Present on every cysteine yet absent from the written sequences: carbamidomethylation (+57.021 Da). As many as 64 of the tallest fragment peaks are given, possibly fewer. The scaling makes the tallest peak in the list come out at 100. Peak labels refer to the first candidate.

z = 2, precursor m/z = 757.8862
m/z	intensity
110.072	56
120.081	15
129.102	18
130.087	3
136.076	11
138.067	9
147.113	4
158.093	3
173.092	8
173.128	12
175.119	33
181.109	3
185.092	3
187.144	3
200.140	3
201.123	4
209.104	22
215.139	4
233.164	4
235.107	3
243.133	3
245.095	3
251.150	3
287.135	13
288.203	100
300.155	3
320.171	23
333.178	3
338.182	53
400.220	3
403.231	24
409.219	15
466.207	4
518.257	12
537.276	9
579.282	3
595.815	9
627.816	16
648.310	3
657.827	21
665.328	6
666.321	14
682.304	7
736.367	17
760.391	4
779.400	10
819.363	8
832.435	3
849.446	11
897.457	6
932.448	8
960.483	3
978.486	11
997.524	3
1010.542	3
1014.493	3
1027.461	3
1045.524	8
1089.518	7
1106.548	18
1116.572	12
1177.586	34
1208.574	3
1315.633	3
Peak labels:
288.203	y2
110.072	imm H
338.182	b3
1177.586	y10
175.119	y1
403.231	y3
320.171	b3-18
209.104	HA internal
657.827	y11^2
1106.548	y9
736.367	y6
120.081	imm F
409.219	b4
666.321	b6
518.257	y4
173.128	a2
849.446	y7
978.486	y8
779.400	b7
537.276	b5
1089.518	y9-17
665.328	y5
201.123	b2
466.207	HAQE internal
215.139	EI-28 internal
243.133	EI internal
960.483	y8-18
181.109	HA-28 internal
158.093	y1-17
251.150	LH internal
648.310	b6-18
832.435	b8-18
Top hit: SLHAQEIAFN[+0.9840]DIR (confidence 0.99)
Mass error: +3.5 ppm
Intensity explained: 74%
Protein: Fused isobutyryl-CoA mutase (icmF, Q1DA41)
Protein positions: 932-944
Order not fixed by the main ion series: S1-L2

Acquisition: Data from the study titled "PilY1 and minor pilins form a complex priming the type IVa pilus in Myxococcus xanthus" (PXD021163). organism=Myxococcus xanthus DK 1622. Sample details: strain: DK1622 derivative. Protease: trypsin. MS instrument: Q Exactive.